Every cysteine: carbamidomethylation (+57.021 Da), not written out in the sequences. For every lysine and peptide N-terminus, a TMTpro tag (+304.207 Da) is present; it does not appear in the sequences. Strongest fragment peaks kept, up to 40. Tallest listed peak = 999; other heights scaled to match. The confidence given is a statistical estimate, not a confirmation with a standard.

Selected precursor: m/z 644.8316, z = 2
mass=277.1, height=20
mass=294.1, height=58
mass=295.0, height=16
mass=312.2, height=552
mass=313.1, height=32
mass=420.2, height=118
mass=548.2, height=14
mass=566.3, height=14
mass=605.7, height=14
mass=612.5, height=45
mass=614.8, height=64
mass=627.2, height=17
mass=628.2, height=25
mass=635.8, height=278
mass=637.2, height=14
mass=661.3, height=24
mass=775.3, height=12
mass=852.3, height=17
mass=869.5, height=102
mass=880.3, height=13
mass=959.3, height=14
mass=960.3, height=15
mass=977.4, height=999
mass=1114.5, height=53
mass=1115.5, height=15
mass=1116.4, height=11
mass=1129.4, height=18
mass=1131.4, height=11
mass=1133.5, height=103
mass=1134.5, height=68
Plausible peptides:
1. DQINSDHR (prob. 0.99)
Theoretical neutral mass: 1287.6492 Da
Precursor mass error: -0.4 ppm
Cleavages seen: 5 of 7
Source protein: Splicing factor 3A subunit 3 (SF3A3, Q12874)
Residues: 35-42
Taxon: Homo sapiens
Order not shown by the fragments: N4-D6
Interpreted peaks: b6 (977.4); y2 (312.2); precursor-H2O++ (635.8); b1 (420.2); y7 (869.5); y2-H2O (294.1); b7 (1114.5); y5 (628.2); b3 (661.3); b7 isotope (1115.5); b2 (548.2)

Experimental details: The sample is from Homo sapiens. The digestion used trypsin. MS/MS on Orbitrap Fusion Lumos, fragmentation by CID. MS2 resolution: low (0.5 m/z tolerance).